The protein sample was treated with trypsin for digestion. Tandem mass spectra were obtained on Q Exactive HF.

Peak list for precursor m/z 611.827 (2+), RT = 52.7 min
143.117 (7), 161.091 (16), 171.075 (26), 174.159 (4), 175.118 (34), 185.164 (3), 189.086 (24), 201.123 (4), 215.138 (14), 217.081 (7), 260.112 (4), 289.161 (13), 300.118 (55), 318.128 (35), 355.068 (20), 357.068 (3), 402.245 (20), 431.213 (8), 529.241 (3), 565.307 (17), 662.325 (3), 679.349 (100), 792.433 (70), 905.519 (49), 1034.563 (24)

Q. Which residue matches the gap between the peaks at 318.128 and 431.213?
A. Peak-to-peak difference 113.085; matches leucine or isoleucine (L/I), residue mass 113.084.

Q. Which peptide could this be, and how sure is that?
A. TSELLNYLNR 99%

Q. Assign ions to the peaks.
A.
175.118: y1 +R
289.161: y2 +N
402.245: y3 +L
565.307: y4 +Y
679.349: y5 +N
792.433: y6 +L
905.519: y7 +L
1034.563: y8 +E
189.086: b2 +TS
318.128: b3 +E
431.213: b4 +L
662.325: y5-NH3
171.075: b2-H2O
300.118: b3-H2O
161.091: a2
217.081: int(SE)

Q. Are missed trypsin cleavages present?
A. Missed sites: 0.

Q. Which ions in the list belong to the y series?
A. y1, y2, y3, y4, y5, y6, y7 and y8.

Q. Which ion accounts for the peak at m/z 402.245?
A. m/z 402.245 = y3; the last 3 residues (LNR), charge 1+.

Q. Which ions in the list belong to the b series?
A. b2, b3 and b4.